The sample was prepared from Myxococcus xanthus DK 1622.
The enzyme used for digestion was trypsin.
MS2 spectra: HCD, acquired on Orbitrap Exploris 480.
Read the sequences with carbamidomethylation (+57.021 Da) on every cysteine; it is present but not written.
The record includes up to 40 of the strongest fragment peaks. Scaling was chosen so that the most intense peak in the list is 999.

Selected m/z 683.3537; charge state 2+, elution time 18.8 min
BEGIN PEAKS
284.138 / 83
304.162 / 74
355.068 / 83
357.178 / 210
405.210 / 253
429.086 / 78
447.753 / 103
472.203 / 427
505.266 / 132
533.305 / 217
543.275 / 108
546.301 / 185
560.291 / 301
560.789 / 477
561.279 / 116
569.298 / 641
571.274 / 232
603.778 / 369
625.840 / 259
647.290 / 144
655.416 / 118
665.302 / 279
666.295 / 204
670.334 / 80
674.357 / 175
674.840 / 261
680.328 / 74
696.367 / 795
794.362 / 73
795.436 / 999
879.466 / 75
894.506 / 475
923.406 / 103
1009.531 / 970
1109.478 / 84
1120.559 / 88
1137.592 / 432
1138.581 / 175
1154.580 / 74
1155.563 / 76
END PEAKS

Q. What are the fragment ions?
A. 304.162 y2 | 357.178 b3 | 405.210 y3 | 447.753 y7^2 | 472.203 b4 | 505.266 y8^2 | 533.305 y4 | 543.275 a5 | 560.291 y9-H2O^2 | 560.789 y9-NH3^2 | 569.298 y9^2 | 571.274 b5 | 625.840 y10^2 | 670.334 b6 | 674.840 prec-NH3^2 | 696.367 y5 | 795.436 y6 | 894.506 y7 | 1009.531 y8 | 1120.559 y9-NH3 | 1137.592 y9

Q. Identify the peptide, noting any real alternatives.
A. DLQDVVYKTER (0.99)